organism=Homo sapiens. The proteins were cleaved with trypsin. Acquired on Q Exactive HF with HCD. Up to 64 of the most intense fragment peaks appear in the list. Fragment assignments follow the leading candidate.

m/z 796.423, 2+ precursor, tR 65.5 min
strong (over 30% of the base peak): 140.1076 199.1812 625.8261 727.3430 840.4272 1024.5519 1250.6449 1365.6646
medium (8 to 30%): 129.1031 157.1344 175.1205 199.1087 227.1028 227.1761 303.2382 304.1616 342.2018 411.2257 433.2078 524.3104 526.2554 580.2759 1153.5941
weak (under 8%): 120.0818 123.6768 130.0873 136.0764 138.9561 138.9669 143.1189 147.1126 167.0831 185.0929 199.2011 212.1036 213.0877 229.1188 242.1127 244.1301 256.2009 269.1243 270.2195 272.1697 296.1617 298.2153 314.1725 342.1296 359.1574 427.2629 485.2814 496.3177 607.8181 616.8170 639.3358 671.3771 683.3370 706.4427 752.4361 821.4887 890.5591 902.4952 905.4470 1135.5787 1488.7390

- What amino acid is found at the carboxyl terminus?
  It is arginine (R).

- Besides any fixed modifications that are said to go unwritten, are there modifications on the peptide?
  Reportable modification: yes; propionylation on K6.

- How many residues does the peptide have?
  It contains 12 residues.

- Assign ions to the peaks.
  [(175.1205, "y1"), (304.1616, "y2"), (433.2078, "y3"), (580.2759, "y4"), (727.3430, "y5"), (840.4272, "y6"), (1024.5519, "y7"), (1153.5941, "y8"), (1250.6449, "y9"), (625.8261, "y9^2"), (1365.6646, "y10"), (683.3370, "y10^2"), (227.1761, "b2"), (342.2018, "b3"), (1135.5787, "y8-H2O"), (616.8170, "y9-H2O^2"), (199.1812, "a2"), (185.0929, "internal-DP-CO"), (199.1087, "internal-PE-CO"), (213.0877, "internal-DP"), (227.1028, "internal-PE"), (229.1188, "internal-LD"), (270.2195, "internal-K[+56.0262]L-CO"), (296.1617, "internal-EK[+56.0262]-H2O"), (298.2153, "internal-K[+56.0262]L"), (314.1725, "internal-EK[+56.0262]"), (342.1296, "internal-DPE"), (411.2257, "internal-PEK[+56.0262]"), (524.3104, "internal-PEK[+56.0262]L"), (526.2554, "internal-DPEK[+56.0262]"), (671.3771, "internal-PEK[+56.0262]LF"), (120.0818, "imm F")]

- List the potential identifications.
  1. ILDPEK[+56.0262]LFFEER - probable

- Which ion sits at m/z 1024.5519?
  Ion: y7. m/z: 1024.5519. Corresponds to the last 7 residues (KLFFEER), charge 1+.